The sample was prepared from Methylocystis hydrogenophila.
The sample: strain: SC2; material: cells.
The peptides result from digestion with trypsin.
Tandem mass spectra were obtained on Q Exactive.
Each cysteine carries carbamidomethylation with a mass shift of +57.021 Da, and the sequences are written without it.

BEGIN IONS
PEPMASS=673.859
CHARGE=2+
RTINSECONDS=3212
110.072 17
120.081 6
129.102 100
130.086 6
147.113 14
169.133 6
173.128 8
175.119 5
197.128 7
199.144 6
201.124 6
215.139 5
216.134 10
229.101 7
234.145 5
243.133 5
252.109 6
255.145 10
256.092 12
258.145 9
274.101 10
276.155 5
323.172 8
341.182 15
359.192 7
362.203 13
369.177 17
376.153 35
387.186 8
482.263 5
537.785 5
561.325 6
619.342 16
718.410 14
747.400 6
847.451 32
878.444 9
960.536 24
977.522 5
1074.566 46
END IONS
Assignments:
mz,ion
147.113,y1 +K
276.155,y2 +E
561.325,y5 +SVV
747.400,y6 +W
878.444,y7 +M
1074.566,y9 +PV
537.785,y9++
129.102,y1-H2O
130.086,y1-NH3
258.145,y2-H2O
255.145,b3-H2O
Interpretation: GSKPVMWSVVEK (confidence 99%)
Formula: C61H99N15O17S; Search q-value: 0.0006; Observed mass: 1345.703 Da